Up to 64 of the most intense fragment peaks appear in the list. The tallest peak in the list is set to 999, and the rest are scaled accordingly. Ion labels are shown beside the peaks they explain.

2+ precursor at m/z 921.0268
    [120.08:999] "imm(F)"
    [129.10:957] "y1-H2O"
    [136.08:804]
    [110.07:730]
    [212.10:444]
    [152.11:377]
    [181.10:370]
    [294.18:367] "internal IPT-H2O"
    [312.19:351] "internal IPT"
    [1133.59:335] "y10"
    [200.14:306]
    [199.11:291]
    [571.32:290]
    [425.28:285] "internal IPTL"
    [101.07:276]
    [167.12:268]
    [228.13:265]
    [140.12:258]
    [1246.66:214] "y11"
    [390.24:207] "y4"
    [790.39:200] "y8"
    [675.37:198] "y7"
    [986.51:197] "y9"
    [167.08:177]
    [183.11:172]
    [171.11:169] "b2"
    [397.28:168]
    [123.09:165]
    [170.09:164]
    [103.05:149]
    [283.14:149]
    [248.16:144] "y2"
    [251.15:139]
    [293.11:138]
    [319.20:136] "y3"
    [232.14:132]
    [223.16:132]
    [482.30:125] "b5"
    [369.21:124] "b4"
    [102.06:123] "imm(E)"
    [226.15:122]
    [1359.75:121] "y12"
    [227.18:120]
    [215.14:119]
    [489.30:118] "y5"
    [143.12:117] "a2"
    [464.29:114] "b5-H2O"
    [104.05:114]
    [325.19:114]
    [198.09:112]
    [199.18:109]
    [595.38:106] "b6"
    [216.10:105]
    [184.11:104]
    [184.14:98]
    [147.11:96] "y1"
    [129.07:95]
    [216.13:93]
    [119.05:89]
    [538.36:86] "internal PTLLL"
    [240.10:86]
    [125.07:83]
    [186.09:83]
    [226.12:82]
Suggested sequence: GIPTLLLFK[Crotonyl]N[Deamidated]GEVAATK - weak

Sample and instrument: This sample is of Escherichia coli origin. The study asks whether lysine crotonylation occurs in Escherichia coli and how the crotonyltransferase YjgM affects polymyxin resistance through crotonylation of PmrA. Crotonylated peptides were enriched from whole-cell protein digests and analysed by LC-MS/MS. Only one wild-type run is deposited here. Enzymatic digestion was performed using trypsin. The measurements used Q Exactive as the mass spectrometer and HCD for fragmentation.